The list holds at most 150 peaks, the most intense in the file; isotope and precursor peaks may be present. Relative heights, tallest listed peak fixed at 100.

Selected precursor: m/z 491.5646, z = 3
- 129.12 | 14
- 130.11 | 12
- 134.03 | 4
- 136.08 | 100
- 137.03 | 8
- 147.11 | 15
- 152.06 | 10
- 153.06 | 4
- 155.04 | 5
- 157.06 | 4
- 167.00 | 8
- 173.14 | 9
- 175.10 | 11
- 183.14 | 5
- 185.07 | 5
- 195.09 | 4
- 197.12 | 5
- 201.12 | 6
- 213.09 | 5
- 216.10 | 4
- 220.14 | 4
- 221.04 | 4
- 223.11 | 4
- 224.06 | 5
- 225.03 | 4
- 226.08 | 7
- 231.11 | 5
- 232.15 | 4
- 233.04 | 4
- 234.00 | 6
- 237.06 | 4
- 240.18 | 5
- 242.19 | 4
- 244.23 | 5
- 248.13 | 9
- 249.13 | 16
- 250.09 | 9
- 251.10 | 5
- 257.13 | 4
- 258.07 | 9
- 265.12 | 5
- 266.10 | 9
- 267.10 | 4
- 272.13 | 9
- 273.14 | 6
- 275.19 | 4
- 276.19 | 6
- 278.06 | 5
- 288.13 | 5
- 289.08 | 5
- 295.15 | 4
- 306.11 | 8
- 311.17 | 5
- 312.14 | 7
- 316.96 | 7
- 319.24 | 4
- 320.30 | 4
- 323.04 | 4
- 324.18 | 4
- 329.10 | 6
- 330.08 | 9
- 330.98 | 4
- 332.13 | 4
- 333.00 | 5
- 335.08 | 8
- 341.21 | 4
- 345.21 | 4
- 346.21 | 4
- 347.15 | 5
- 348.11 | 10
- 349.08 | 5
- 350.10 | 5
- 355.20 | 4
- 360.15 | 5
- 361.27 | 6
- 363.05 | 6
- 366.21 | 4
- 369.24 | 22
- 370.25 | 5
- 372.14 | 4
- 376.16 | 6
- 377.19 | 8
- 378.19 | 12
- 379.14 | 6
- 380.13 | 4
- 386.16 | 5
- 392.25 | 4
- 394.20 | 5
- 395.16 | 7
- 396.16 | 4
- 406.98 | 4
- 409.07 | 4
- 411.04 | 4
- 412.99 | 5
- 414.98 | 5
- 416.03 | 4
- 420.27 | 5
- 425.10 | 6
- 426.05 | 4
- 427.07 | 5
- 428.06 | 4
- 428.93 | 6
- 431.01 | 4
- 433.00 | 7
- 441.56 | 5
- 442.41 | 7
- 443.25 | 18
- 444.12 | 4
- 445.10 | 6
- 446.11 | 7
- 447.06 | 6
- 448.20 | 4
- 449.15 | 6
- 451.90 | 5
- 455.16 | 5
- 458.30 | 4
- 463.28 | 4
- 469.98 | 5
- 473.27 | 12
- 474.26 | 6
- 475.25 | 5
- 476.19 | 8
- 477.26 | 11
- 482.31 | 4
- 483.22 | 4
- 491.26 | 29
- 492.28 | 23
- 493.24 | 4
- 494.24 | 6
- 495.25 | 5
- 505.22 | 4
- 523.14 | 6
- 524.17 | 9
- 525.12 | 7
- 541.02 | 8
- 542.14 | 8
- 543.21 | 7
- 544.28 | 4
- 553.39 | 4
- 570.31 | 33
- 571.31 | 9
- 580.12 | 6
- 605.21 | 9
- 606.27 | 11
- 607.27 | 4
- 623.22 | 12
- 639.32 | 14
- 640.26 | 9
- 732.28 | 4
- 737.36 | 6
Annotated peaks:
- 249.13: b2-NH3
- 147.11: y1
- 639.32: y6-H3PO4
- 129.12: y1-H2O
- 623.22: b5
- 473.27: y4
- 606.27: b5-NH3
- 605.21: b5-H2O
- 266.10: b2
- 640.26: y5
- 377.19: b3-H2O
- 395.16: b3
- 494.24: b4
- 737.36: y6
- 275.19: y2
- 607.27: b5-NH3+i
Top candidate: QHEVEIPS(+79.97)PTQK [near certain, 98%]
Mods: phosphorylation on S8
Precursor mass error: +0.8 ppm
Share of listed intensity explained: 15%
Source protein: 3',5'-cyclic-AMP phosphodiesterase 4D (Pde4d, Q01063)
Residues: 280-291
Taxon: Mus musculus
Stretches of unproven order: Q1-H2, P9-T10

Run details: Taxonomy: Mus musculus. Mass spectrometer: Orbitrap Fusion Lumos. Fragment masses are of low resolution, good to about 0.5 m/z.